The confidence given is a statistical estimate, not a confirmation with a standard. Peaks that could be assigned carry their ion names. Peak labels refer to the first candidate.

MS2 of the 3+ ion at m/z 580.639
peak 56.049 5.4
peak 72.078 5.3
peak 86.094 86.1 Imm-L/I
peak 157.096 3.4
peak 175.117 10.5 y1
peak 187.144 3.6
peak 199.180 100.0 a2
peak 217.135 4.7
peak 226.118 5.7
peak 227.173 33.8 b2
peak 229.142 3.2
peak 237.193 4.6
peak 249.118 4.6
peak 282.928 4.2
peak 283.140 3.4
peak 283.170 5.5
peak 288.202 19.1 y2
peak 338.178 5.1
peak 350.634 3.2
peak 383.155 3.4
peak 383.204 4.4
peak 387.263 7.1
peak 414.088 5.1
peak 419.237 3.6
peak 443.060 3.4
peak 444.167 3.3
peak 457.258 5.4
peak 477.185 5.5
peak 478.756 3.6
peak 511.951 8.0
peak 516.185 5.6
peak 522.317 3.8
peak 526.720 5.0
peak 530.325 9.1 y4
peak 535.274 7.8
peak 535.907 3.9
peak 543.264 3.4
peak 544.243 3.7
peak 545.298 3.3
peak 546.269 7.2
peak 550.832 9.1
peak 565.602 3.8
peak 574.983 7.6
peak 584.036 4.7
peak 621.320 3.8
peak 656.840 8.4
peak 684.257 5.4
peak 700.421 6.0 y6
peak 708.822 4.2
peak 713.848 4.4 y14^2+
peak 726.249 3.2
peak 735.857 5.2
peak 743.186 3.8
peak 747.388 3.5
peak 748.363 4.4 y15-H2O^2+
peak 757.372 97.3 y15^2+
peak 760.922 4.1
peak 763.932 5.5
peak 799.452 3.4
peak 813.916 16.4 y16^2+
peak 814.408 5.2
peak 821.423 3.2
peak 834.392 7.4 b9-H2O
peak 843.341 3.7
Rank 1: LISDATASAGMGLIELR and a sodium ion in place of a proton (+21.982 Da), position not fixed by the fragments (about even, 40%)

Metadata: Species sampled: Morus alba. The enzyme used for digestion was trypsin. Peptides were fragmented with CID and the spectra were recorded on 6550 iFunnel Q-TOF LC/MS.